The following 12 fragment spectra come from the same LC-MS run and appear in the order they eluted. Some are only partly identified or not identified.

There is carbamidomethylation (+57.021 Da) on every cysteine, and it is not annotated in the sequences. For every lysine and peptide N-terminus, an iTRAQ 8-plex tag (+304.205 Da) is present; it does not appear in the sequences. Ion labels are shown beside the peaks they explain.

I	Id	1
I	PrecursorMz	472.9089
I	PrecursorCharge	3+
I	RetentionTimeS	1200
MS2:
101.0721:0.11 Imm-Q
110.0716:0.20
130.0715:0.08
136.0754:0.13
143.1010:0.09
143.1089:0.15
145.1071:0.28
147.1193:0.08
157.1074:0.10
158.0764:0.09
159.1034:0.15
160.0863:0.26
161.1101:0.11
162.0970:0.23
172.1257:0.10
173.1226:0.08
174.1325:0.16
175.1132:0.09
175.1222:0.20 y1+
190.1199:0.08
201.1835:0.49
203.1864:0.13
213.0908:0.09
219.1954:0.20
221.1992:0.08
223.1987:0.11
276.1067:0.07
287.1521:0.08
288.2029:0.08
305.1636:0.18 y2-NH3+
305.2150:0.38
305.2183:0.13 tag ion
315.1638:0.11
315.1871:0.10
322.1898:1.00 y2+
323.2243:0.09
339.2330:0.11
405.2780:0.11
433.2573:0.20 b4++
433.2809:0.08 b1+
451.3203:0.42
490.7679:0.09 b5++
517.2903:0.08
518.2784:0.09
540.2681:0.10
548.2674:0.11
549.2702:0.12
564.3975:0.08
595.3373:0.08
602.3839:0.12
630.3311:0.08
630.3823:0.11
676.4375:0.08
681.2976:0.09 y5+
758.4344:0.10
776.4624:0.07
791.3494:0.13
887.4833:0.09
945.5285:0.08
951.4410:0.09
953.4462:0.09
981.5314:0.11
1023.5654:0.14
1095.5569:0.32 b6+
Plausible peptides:
#1 QFREDDFR (confidence 50%)

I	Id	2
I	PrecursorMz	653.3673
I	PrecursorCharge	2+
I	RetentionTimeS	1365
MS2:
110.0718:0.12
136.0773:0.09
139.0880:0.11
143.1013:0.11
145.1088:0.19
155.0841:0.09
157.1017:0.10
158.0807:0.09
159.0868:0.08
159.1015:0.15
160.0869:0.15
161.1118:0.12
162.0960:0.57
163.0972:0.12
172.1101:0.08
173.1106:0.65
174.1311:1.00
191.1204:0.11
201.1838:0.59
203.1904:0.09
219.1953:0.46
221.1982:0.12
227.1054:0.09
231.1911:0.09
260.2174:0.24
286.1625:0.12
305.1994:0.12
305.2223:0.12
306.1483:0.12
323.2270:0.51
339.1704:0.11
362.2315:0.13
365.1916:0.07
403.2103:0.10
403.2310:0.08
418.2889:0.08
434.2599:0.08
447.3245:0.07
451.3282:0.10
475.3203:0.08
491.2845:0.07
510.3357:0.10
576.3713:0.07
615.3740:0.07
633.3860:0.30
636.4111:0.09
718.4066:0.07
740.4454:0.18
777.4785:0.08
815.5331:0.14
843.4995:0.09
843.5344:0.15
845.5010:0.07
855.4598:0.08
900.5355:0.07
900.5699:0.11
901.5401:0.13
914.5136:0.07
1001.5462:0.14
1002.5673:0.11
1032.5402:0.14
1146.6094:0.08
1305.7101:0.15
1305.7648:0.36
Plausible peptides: not identified

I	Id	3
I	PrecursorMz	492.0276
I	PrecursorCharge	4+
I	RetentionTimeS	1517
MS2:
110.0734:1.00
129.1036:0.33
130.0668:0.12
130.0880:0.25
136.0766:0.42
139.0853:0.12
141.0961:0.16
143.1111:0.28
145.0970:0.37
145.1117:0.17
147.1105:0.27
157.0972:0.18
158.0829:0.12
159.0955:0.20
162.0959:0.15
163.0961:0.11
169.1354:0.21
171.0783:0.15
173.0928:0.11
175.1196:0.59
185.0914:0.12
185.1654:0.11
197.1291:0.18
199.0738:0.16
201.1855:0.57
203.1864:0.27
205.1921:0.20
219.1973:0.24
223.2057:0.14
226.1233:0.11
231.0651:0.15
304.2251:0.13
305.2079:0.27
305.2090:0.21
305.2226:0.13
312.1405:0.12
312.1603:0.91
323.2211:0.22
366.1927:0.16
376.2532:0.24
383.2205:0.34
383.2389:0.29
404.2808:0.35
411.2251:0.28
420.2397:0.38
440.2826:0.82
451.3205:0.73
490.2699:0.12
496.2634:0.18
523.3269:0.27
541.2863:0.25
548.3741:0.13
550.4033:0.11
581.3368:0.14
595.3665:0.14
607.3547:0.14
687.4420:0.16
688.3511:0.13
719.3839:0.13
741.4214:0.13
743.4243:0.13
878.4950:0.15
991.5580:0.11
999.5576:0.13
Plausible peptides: none found

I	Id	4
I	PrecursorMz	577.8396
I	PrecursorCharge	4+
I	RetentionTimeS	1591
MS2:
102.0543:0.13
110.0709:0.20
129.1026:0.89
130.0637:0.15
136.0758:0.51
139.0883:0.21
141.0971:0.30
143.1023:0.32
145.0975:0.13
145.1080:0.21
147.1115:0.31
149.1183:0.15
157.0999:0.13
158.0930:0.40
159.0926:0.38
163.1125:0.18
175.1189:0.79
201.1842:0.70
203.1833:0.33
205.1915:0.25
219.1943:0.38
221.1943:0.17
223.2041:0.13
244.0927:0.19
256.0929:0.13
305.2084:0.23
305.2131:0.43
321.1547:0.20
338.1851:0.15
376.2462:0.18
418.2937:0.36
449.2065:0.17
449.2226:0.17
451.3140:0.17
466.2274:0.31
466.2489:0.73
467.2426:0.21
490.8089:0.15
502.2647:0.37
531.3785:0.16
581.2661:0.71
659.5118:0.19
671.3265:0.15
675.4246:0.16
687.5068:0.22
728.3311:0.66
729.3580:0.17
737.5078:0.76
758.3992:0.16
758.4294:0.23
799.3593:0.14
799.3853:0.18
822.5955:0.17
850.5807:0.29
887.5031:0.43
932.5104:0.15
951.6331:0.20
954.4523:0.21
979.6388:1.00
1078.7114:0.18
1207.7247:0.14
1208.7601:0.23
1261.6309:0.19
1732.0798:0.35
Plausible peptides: none found

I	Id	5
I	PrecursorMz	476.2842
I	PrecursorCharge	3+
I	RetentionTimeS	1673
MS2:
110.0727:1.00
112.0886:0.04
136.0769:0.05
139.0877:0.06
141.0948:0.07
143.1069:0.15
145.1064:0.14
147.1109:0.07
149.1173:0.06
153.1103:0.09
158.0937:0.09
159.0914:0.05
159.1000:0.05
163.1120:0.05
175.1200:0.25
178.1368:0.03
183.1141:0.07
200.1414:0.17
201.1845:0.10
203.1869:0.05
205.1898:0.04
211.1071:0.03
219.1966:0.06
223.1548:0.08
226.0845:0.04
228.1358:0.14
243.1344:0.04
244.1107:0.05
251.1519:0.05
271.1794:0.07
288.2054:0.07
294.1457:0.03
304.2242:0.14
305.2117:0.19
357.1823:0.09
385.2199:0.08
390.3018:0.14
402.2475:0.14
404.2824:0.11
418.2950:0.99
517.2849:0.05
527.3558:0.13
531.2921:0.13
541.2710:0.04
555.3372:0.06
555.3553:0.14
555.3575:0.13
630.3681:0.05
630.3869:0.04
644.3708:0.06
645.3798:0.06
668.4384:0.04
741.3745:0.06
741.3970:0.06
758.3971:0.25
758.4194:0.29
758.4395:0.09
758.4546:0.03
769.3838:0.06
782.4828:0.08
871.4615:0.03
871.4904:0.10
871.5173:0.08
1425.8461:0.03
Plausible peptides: none found
Part of the spectrum fits: LHINIENLR, 3+, precursor 475.95. Ions: y1+ 175.1200, y2+ 288.2054, y3+ 402.2475, y4+ 531.2921, b2+ 555.3553, y5+ 644.3708, b3+ 668.4384, y6+ 758.4194, b4+ 782.4828

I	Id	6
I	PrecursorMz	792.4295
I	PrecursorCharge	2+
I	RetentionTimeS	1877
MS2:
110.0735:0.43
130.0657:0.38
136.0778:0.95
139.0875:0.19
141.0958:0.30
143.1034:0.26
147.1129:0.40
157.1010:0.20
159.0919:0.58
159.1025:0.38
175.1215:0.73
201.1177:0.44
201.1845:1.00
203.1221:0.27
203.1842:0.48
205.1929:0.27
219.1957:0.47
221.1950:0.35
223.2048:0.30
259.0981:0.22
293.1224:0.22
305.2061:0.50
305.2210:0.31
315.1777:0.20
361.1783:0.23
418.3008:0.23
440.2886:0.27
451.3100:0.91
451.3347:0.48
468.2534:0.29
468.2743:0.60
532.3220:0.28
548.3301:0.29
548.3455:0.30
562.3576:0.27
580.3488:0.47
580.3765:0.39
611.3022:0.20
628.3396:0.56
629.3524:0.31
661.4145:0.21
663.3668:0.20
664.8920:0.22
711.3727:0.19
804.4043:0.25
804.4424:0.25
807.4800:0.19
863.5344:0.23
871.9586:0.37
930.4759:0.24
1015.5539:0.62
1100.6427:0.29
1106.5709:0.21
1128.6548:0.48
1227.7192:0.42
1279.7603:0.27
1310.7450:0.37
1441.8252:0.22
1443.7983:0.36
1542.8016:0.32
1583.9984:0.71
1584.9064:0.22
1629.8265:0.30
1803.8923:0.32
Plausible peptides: no reliable match

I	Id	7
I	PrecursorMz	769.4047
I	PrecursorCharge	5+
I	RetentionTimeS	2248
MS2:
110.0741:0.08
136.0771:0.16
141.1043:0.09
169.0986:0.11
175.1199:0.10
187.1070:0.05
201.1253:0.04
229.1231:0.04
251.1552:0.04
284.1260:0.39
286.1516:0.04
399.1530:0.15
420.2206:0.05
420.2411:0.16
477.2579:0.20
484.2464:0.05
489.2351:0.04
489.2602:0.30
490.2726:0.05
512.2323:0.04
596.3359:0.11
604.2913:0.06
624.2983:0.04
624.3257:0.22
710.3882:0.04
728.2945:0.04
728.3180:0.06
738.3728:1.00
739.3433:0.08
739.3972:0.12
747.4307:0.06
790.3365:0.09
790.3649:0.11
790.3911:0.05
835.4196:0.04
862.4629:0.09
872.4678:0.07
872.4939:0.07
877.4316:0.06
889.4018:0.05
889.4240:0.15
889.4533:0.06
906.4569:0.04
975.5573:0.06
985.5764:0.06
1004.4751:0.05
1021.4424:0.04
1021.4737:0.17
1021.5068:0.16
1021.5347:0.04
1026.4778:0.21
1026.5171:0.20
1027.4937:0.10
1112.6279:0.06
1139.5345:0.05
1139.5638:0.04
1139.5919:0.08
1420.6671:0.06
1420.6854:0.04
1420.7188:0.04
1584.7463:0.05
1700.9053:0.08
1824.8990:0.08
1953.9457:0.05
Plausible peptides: no reliable match
Part of the spectrum fits: DGFNPADVEAGLYGSHLHVWDWQR, 4+, precursor 769.13. Ions: y1+ 175.1199, b2+ 477.2579, y3+ 489.2602, b3+ 624.3257, b4+ 738.3728, y5+ 790.3649, b5+ 835.4196, b6+ 906.4569, y11+ 1420.6854, y15+ 1824.8990, y16+ 1953.9457

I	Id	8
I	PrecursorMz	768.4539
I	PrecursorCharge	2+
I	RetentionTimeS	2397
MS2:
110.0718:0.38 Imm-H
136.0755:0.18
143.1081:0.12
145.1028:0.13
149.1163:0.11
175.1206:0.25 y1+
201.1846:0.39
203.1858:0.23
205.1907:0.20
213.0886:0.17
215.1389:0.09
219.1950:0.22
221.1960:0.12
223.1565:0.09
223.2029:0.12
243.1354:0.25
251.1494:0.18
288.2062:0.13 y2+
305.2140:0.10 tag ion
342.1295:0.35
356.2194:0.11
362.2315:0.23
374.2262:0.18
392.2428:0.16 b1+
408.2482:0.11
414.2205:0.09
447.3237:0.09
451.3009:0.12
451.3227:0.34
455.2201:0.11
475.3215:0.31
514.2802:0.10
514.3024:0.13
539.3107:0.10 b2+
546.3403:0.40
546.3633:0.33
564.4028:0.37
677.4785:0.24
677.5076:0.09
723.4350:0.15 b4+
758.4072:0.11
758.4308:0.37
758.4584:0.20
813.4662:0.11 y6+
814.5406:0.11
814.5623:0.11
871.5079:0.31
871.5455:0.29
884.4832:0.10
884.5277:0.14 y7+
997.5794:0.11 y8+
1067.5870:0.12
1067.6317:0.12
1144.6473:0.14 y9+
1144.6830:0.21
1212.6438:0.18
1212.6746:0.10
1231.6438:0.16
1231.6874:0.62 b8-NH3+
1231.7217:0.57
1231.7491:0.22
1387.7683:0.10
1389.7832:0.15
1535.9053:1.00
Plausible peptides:
#1 SFLAFIQHLR (confidence 99%)

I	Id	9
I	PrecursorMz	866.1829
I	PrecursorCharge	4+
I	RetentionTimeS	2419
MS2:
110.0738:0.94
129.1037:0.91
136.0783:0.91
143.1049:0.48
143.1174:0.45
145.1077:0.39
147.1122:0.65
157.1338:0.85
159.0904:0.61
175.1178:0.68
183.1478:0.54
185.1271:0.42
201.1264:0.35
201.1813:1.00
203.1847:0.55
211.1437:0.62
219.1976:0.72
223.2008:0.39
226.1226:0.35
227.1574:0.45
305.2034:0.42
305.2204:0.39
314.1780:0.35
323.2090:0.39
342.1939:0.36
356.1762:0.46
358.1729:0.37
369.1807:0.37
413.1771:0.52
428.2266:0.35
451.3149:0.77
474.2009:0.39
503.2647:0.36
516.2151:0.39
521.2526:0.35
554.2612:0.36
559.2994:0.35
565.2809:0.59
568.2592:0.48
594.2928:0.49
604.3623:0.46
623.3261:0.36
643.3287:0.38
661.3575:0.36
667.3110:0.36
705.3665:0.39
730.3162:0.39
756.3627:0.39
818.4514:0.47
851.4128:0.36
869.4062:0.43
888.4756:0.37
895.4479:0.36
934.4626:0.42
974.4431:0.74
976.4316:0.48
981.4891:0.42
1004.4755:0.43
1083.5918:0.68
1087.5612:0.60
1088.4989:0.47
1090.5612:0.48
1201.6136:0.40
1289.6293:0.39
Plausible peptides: not identified

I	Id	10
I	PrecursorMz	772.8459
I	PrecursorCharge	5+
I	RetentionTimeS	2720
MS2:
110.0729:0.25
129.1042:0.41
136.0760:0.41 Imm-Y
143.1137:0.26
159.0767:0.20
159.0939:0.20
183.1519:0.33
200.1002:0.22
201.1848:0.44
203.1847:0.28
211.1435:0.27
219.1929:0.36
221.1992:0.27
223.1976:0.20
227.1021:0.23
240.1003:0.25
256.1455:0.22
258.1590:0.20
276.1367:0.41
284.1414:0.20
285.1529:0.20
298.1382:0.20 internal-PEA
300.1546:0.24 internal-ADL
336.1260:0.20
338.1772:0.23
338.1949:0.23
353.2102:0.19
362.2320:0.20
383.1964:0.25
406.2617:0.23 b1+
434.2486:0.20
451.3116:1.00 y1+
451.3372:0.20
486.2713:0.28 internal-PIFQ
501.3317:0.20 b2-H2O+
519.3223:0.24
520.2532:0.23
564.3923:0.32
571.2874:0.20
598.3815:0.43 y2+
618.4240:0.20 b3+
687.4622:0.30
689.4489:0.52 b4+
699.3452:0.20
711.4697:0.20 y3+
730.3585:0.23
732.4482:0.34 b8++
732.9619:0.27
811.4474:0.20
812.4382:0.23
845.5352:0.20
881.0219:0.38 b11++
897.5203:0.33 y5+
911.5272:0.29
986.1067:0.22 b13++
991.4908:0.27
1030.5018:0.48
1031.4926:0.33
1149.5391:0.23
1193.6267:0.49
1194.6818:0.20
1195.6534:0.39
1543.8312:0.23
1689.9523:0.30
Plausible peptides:
#1 TIVAINKDPEAPIFQVADYGIVADLFK (confidence 90%)

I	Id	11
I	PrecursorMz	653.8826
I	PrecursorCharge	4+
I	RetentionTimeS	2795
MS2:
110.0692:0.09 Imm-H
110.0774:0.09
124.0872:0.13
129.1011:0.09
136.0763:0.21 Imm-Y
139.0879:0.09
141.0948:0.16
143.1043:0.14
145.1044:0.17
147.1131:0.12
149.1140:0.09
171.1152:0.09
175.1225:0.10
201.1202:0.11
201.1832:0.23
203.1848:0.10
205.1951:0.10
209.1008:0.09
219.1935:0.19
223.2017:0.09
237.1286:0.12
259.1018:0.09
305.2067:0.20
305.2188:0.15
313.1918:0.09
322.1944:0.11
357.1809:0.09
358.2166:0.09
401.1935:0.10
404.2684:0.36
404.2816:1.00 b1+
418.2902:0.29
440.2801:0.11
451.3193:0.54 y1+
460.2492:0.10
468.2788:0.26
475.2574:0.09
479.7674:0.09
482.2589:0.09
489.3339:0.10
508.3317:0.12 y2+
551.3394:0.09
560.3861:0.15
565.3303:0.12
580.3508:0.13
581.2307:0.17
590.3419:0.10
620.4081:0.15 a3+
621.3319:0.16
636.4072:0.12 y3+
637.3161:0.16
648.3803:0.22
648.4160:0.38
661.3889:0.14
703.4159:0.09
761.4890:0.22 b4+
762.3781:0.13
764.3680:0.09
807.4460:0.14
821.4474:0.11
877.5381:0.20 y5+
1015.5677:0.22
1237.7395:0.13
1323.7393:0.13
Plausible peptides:
#1 VPFILTYDFVHVIQQGK (confidence 70%)

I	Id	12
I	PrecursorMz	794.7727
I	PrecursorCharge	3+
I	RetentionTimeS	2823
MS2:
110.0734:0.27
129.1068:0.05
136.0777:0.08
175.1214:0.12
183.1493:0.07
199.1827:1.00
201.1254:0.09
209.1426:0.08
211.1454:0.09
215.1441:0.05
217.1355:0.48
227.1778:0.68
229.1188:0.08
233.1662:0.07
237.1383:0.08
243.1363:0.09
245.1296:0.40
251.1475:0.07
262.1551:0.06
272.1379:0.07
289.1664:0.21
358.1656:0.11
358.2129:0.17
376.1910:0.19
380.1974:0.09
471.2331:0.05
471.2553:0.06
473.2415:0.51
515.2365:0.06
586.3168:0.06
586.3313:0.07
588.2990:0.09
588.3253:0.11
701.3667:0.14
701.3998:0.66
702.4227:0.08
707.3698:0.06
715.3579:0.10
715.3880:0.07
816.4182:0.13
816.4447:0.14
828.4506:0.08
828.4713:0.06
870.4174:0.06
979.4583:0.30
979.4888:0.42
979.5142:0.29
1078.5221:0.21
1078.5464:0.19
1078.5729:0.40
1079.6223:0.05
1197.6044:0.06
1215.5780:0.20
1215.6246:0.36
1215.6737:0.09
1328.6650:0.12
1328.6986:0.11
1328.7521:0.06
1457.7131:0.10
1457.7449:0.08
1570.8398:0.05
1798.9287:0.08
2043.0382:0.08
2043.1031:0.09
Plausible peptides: not identified

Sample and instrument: Biological source: Felis catus. Proteins were cut into peptides with trypsin. The spectra were recorded on TripleTOF 5600.